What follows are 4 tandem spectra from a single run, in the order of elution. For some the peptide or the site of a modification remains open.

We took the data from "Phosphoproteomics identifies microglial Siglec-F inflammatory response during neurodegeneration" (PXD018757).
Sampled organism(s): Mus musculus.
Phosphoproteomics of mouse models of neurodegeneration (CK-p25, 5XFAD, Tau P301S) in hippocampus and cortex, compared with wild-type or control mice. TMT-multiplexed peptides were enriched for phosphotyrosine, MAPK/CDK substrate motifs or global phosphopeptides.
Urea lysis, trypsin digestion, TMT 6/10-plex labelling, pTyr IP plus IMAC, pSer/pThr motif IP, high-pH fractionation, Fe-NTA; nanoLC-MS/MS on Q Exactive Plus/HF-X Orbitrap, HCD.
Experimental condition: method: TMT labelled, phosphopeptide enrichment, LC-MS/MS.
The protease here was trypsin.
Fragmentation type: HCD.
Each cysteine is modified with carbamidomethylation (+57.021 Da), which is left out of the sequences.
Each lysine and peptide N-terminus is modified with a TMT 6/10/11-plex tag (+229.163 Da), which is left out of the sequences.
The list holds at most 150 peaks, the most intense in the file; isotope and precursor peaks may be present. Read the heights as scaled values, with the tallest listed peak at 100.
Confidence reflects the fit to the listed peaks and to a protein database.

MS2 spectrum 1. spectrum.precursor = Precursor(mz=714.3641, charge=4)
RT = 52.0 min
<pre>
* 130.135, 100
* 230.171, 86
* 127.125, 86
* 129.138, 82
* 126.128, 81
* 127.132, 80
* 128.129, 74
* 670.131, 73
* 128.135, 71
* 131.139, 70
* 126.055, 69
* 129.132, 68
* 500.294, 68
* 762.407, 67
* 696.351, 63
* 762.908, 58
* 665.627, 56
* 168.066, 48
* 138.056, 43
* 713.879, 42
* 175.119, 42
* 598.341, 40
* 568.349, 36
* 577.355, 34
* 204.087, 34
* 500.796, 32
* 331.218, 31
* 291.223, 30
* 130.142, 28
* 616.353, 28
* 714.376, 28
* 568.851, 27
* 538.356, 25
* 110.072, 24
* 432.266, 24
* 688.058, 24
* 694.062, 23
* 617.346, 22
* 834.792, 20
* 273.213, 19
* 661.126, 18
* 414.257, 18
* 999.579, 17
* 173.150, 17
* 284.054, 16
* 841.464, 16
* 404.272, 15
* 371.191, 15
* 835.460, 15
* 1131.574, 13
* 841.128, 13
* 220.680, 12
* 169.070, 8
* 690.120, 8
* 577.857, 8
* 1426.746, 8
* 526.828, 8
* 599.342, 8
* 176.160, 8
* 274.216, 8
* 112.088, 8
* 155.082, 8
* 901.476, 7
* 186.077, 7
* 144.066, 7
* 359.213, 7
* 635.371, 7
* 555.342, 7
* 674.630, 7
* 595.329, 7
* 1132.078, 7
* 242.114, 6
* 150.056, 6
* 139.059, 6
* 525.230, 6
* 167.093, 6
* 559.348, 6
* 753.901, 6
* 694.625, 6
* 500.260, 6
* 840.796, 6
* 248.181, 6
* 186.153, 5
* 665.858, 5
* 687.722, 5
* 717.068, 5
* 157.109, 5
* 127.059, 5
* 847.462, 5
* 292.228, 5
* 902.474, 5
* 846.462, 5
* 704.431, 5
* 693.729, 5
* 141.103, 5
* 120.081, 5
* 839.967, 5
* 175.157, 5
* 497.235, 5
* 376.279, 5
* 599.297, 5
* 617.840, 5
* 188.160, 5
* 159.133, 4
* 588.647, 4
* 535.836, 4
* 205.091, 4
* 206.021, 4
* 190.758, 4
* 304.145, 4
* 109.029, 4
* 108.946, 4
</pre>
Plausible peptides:
#1 TTPS(+79.97)PKT(+79.97)PPGSGEPPKSGER 70%
#2 TTPSPKT(+79.97)PPGS(+79.97)GEPPKSGER 20%
#3 something else 10%
The doubt is over which residue is modified.
Protein match: Microtubule-associated protein tau (Mapt, P10637); Species: Mus musculus; Precursor neutral mass: 2853.427 Da
Identified fragments for the first candidate: reporter at 130.135 | intact tag at 230.171 | reporter at 127.125 | reporter at 129.138 | reporter at 126.128 | reporter at 127.132 | reporter at 128.129 | reporter at 128.135 | reporter at 131.139 | reporter at 129.132 | y7++ at 500.294 | y13++ at 762.407 | y13++ M+1 at 762.908 | y1 at 175.119 | b4-H3PO4 at 598.341 | y7++ M+1 at 500.796 | b1 at 331.218 | reporter at 130.142 | b2 at 432.266 | b2-H2O at 414.257 | y7 at 999.579 | a2 at 404.272 | y12 at 1426.746 | b6-H3PO4++ at 526.828 | b4-H3PO4 M+1 at 599.342 | immonium R-NH3 at 112.088 | internal PGS at 242.114 | internal PPGSGE at 525.230 | b8-H3PO4++ at 665.858 | y1-H2O at 157.109

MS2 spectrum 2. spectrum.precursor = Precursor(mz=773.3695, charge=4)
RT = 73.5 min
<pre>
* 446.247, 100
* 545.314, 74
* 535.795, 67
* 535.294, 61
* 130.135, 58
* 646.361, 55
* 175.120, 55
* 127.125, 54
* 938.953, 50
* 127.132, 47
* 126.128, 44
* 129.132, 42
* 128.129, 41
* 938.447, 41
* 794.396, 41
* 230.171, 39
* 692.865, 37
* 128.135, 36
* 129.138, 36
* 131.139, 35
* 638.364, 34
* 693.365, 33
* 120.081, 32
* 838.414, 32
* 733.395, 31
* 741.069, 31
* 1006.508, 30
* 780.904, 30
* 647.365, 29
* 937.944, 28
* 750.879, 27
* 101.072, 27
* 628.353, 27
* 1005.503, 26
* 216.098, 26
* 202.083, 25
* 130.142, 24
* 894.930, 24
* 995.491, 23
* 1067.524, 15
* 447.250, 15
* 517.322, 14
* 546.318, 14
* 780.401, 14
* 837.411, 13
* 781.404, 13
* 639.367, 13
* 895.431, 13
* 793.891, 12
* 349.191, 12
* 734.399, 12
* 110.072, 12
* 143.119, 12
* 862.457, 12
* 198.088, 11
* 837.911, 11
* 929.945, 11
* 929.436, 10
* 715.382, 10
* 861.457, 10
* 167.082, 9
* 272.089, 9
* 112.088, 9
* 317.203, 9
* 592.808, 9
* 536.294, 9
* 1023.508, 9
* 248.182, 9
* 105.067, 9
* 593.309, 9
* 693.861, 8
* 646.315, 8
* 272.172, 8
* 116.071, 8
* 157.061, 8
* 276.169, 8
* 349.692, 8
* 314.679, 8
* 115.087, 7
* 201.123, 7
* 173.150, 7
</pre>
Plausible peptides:
#1 SEVTSQSGLSNSSDSLDSSTRPPS(+79.97)VTR 60%
#2 SEVTSQSGLSNSSDSLDS(+79.97)STRPPSVTR 10%
#3 SEVTSQSGLSNSSDSLDSS(+79.97)TRPPSVTR 10%
#4 SEVTSQSGLSNSSDSLDSSTRPPSVT(+79.97)R 10%
The doubt is over which residue is modified.
Protein match: Disks large-associated protein 4 (Dlgap4, B1AZP2); Species: Mus musculus; Precursor neutral mass: 3089.449 Da
Identified fragments for the first candidate: b2 at 446.247 | b3 at 545.314 | y10-H3PO4++ M+1 at 535.795 | y10-H3PO4++ at 535.294 | reporter at 130.135 | b4 at 646.361 | y1 at 175.120 | reporter at 127.125 | y18-H3PO4++ M+2 at 938.953 | reporter at 127.132 | reporter at 126.128 | reporter at 129.132 | reporter at 128.129 | y18-H3PO4++ M+1 at 938.447 | intact tag at 230.171 | y13-H3PO4++ at 692.865 | reporter at 128.135 | reporter at 129.138 | reporter at 131.139 | y6-H3PO4 at 638.364 | y13-H3PO4++ M+1 at 693.365 | b5 at 733.395 | b8 M+1 at 1006.508 | b4 M+1 at 647.365 | y18-H3PO4++ at 937.944 | immonium Q at 101.072 | b4-H2O at 628.353 | b8 at 1005.503 | internal SQ at 216.098 | internal SN at 202.083 | reporter at 130.142 | b2 M+1 at 447.250 | a3 at 517.322 | b3 M+1 at 546.318 | y16-H3PO4++ at 837.411 | y6-H3PO4 M+1 at 639.367 | y15-H3PO4++ at 793.891 | b5 M+1 at 734.399 | internal SQ-H2O at 198.088 | y16-H3PO4++ M+1 at 837.911 | b5-H2O at 715.382 | b6 at 861.457 | immonium R-NH3 at 112.088 | b1 at 317.203 | y11-H3PO4++ at 592.808 | y10-H3PO4++ M+2 at 536.294 | y11-H3PO4++ M+1 at 593.309 | y13-H3PO4++ M+2 at 693.861 | y2 at 276.169 | internal VT at 201.123

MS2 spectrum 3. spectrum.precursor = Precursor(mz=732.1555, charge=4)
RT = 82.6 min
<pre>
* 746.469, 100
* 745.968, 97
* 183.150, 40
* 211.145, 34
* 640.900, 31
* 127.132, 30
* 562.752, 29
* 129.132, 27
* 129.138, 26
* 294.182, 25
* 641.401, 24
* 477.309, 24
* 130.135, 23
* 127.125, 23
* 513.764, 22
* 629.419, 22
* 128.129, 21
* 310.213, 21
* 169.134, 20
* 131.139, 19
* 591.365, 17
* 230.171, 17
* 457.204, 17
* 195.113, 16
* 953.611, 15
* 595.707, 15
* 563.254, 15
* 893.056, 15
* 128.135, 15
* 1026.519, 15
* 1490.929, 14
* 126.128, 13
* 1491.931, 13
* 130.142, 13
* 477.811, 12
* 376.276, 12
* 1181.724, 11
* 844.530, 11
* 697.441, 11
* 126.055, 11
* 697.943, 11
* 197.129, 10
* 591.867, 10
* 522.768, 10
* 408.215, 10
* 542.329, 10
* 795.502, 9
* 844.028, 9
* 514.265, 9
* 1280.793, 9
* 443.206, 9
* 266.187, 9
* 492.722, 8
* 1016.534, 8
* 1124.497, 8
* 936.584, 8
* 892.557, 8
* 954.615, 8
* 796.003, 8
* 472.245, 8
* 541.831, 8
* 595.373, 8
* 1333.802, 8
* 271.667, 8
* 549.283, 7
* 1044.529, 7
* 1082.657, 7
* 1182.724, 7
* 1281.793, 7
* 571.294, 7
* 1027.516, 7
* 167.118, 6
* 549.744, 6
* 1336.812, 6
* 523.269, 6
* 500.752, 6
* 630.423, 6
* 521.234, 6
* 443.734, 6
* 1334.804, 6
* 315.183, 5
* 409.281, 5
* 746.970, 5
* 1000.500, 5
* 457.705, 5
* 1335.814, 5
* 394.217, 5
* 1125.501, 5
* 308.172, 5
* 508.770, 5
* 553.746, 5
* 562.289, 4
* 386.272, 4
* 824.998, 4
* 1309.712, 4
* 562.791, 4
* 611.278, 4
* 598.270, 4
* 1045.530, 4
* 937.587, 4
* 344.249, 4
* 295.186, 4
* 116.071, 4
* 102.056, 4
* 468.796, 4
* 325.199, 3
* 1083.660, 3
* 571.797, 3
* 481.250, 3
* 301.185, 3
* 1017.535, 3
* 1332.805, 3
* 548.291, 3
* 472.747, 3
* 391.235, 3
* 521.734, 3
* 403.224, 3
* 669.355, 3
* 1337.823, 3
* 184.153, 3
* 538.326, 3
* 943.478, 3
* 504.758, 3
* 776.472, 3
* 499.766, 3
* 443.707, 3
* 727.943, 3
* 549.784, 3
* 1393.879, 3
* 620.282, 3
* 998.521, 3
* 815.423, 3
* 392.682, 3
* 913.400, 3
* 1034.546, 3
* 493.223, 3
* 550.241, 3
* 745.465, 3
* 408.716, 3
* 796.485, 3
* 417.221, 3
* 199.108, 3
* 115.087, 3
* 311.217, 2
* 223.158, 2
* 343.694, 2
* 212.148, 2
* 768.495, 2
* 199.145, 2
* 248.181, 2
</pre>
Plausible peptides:
#1 RSS(+79.97)SGEAGTPPVPIVVEPARPGVK 55%
#2 RS(+79.97)SSGEAGTPPVPIVVEPARPGVK 40%
The doubt is over which residue is modified.
Protein match: Microtubule-associated serine/threonine-protein kinase 1 (Mast1, Q9R1L5); Species: Mus musculus; Precursor neutral mass: 2924.593 Da
Identified fragments for the first candidate: y12++ M+1 at 746.469 | y12++ at 745.968 | internal PI-CO at 183.150 | internal PI at 211.145 | y10++ at 640.900 | reporter at 127.132 | b9-H2O++ at 562.752 | reporter at 129.132 | reporter at 129.138 | internal PPV at 294.182 | y10++ M+1 at 641.401 | y7++ at 477.309 | reporter at 130.135 | reporter at 127.125 | y4 at 629.419 | reporter at 128.129 | internal VPI at 310.213 | internal PV-CO at 169.134 | reporter at 131.139 | y9++ at 591.365 | intact tag at 230.171 | b6++ at 457.204 | internal PP at 195.113 | y7 at 953.611 | y15+++ M+1 at 595.707 | b9-H2O++ M+1 at 563.254 | y15++ M+1 at 893.056 | reporter at 128.135 | b18-H2O++ at 1026.519 | y12 at 1490.929 | reporter at 126.128 | y12 M+1 at 1491.931 | reporter at 130.142 | y7++ M+1 at 477.811 | y1 at 376.276 | y9 at 1181.724 | y14++ M+1 at 844.530 | y11++ at 697.441 | y11++ M+1 at 697.943 | internal PV at 197.129 | y9++ M+1 at 591.867 | b9-H3PO4++ at 522.768 | b6-H3PO4++ at 408.215 | b3-H3PO4 at 542.329 | y13++ at 795.502 | y14++ at 844.028 | y10 at 1280.793 | b7++ at 492.722 | b9-H2O at 1124.497 | y7-NH3 at 936.584 | y15++ at 892.557 | y7 M+1 at 954.615 | y13++ M+1 at 796.003 | b8-H3PO4++ at 472.245 | y8++ at 541.831 | y15+++ at 595.373 | b3-H3PO4++ at 271.667 | b9-H3PO4 at 1044.529 | y8 at 1082.657 | y9 M+1 at 1182.724 | y10 M+1 at 1281.793 | b10-H3PO4++ at 571.294 | internal PP-CO at 167.118 | b9-H3PO4++ M+1 at 523.269 | y4 M+1 at 630.423 | b8++ at 521.234 | b7-H3PO4++ at 443.734 | b4-H3PO4++ at 315.183 | internal VPIV at 409.281 | y12++ M+2 at 746.970 | b6++ M+1 at 457.705 | b9-H2O M+1 at 1125.501 | b1 at 386.272 | b10-H2O++ at 611.278 | b9-H3PO4 M+1 at 1045.530 | y7-NH3 M+1 at 937.587 | internal PPV M+1 at 295.186 | immonium E at 102.056 | y7-NH3++ at 468.796 | internal PAR at 325.199 | y8 M+1 at 1083.660 | b10-H3PO4++ M+1 at 571.797 | b8-H3PO4++ M+1 at 472.747 | internal PPVP at 391.235 | b8++ M+1 at 521.734 | b12-H3PO4++ at 669.355 | internal PI-CO M+1 at 184.153 | internal PIVVE at 538.326 | b8-H3PO4 at 943.478 | y11 at 1393.879 | b10++ at 620.282 | b6-H3PO4 at 815.423 | b5++ at 392.682 | b6 at 913.400 | b7++ M+1 at 493.223 | b6-H3PO4++ M+1 at 408.716 | internal TP at 199.108 | internal VPI M+1 at 311.217 | b5-H3PO4++ at 343.694 | internal PI M+1 at 212.148 | y5-NH3 at 768.495 | internal VV at 199.145

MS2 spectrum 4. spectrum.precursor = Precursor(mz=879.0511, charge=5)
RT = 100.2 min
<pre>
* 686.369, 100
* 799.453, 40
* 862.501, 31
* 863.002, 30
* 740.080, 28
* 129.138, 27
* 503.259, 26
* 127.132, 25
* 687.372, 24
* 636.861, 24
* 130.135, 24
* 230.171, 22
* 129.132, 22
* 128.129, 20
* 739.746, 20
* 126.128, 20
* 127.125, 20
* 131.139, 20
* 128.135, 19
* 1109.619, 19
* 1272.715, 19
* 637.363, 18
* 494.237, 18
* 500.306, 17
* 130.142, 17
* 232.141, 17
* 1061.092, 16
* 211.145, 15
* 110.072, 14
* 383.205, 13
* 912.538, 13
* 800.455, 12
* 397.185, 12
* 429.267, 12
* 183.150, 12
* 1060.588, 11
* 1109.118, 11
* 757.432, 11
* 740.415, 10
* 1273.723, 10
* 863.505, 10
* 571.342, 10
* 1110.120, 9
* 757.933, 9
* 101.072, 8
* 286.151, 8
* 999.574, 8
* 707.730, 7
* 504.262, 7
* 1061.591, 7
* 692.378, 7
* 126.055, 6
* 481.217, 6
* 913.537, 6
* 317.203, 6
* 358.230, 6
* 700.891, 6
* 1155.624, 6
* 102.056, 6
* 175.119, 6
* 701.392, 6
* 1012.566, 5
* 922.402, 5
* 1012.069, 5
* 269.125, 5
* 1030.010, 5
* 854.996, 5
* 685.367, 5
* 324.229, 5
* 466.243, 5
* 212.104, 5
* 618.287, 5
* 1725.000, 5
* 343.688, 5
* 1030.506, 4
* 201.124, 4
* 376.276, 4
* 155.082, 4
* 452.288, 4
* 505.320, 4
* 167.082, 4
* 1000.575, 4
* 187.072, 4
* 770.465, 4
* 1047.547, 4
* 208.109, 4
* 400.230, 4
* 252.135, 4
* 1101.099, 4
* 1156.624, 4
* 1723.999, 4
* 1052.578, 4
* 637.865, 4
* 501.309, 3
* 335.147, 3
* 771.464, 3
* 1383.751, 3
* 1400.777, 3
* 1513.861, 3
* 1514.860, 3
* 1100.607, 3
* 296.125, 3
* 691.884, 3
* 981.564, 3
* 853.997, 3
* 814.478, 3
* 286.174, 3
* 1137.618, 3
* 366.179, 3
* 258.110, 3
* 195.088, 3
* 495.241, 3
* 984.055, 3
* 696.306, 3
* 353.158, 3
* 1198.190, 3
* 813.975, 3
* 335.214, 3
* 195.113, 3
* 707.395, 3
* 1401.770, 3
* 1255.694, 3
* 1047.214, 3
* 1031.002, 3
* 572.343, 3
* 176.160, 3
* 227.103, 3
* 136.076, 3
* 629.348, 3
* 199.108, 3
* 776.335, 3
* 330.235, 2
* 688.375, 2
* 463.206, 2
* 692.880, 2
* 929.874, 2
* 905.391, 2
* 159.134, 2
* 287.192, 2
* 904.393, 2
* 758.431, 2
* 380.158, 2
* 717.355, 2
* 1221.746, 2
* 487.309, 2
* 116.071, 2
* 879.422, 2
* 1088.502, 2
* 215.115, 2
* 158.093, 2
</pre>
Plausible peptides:
#1 GAAAADLLSSS(+79.97)PESQHGGTQPPGGGQPLLQPTKVDAAEGR 70%
#2 GAAAADLLSS(+79.97)SPESQHGGTQPPGGGQPLLQPTKVDAAEGR 15%
#3 GAAAADLLSSSPES(+79.97)QHGGTQPPGGGQPLLQPTKVDAAEGR 5%
#4 GAAAADLLSSSPESQHGGT(+79.97)QPPGGGQPLLQPTKVDAAEGR 5%
The doubt is over which residue is modified.
Protein match: Tyrosine-protein phosphatase non-receptor type 23 (Ptpn23, Q6PB44); Species: Mus musculus; Precursor neutral mass: 4390.219 Da
Identified fragments for the first candidate: b6 at 686.369 | b7 at 799.453 | y14++ at 862.501 | y14++ M+1 at 863.002 | y20+++ M+1 at 740.080 | reporter at 129.138 | y5 at 503.259 | reporter at 127.132 | b6 M+1 at 687.372 | y10++ at 636.861 | reporter at 130.135 | intact tag at 230.171 | reporter at 129.132 | reporter at 128.129 | y20+++ at 739.746 | reporter at 126.128 | reporter at 127.125 | reporter at 131.139 | reporter at 128.135 | y20++ M+1 at 1109.619 | y10 at 1272.715 | y10++ M+1 at 637.363 | internal PPGGGQ at 494.237 | b4 at 500.306 | reporter at 130.142 | y2 at 232.141 | y19++ M+1 at 1061.092 | internal PL at 211.145 | immonium H at 110.072 | b8 at 912.538 | b7 M+1 at 800.455 | internal PGGGQ at 397.185 | b3 at 429.267 | internal PL-CO at 183.150 | y19++ at 1060.588 | y20++ at 1109.118 | y12++ at 757.432 | y20+++ M+2 at 740.415 | y10 M+1 at 1273.723 | y14++ M+2 at 863.505 | b5 at 571.342 | y20++ M+2 at 1110.120 | y12++ M+1 at 757.933 | immonium Q at 101.072 | b9 at 999.574 | y19+++ M+1 at 707.730 | y5 M+1 at 504.262 | y19++ M+2 at 1061.591 | y11-NH3++ at 692.378 | b8 M+1 at 913.537 | b2 at 358.230 | y11++ at 700.891 | b11-H3PO4 at 1155.624 | immonium E at 102.056 | y1 at 175.119 | y11++ M+1 at 701.392 | y18++ M+1 at 1012.566 | y18++ at 1012.069 | internal PGGG at 269.125 | internal PLL at 324.229 | internal PGG at 212.104 | y6 at 618.287 | y14 M+1 at 1725.000 | internal LS at 201.124 | internal PG at 155.082 | internal QPLL at 452.288 | b9 M+1 at 1000.575 | internal AD at 187.072 | internal PTKVD at 770.465 | y5++ at 252.135 | y20-NH3++ M+1 at 1101.099 | b11-H3PO4 M+1 at 1156.624 | y14 at 1723.999 | y10++ M+2 at 637.865 | b4 M+1 at 501.309 | internal SQH-H2O at 335.147 | a7 at 771.464 | y11-NH3 at 1383.751 | y11 at 1400.777 | y12 at 1513.861 | y12 M+1 at 1514.860 | y20-NH3++ at 1100.607 | y11-H2O++ at 691.884 | b9-H2O at 981.564 | y13++ M+1 at 814.478 | internal PPGGG at 366.179 | internal AAD at 258.110 | internal HG at 195.088 | internal PPGGGQ M+1 at 495.241 | internal SQH at 353.158 | y13++ at 813.975 | internal PP at 195.113 | y19+++ at 707.395 | y11 M+1 at 1401.770 | y10-NH3 at 1255.694 | b5 M+1 at 572.343 | internal PE at 227.103 | internal PT at 199.108 | a2 at 330.235 | b6 M+2 at 688.375 | y11-NH3++ M+1 at 692.880 | b1 at 287.192 | y12++ M+2 at 758.431 | y7 at 717.355 | y2-NH3 at 215.115 | y1-NH3 at 158.093